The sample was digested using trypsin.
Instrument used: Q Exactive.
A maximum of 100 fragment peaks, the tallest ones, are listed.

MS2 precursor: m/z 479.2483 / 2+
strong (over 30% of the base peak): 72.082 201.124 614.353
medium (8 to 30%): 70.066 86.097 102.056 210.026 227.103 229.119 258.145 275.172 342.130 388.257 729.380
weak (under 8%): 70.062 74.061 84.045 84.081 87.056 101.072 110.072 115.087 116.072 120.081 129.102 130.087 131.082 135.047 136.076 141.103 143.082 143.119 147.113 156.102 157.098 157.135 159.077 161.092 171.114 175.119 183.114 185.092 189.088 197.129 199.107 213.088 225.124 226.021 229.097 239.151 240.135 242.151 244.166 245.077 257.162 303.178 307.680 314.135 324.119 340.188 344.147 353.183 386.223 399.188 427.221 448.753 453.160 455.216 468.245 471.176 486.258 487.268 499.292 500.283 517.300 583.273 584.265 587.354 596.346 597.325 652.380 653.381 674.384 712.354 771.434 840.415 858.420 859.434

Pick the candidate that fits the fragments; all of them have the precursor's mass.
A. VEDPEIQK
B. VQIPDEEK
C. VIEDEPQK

A
Looking at matched b and y ions, we get 10 for A, 2 for B and 3 for C.

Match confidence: high, 99%
Interpreted peaks:
70.066  P immonium
72.082  V immonium
84.045  E-H2O immonium
84.081  K-NH3 immonium
86.097  L/I immonium
101.072  Q immonium
102.056  E immonium
129.102  y(1)-H2O
130.087  y(1)-NH3
147.113  y(1)
185.092  internal-DP-CO
199.107  internal-PE-CO
201.124  a(2)
213.088  internal-DP
227.103  internal-PE
229.119  b(2)
242.151  internal-IQ
245.077  internal-ED
257.162  y(2)-H2O
258.145  y(2)-NH3
275.172  y(2)
307.680  y(5)++
324.119  internal-EDP-H2O
340.188  internal-PEI
342.130  internal-EDP
344.147  b(3)
388.257  y(3)
455.216  internal-DPEI
468.245  internal-PEIQ
471.176  internal-EDPE
499.292  y(4)-H2O
517.300  y(4)
596.346  y(5)-H2O
597.325  y(5)-NH3
614.353  y(5)
712.354  y(6)-NH3
729.380  y(6)
840.415  y(7)-H2O
858.420  y(7)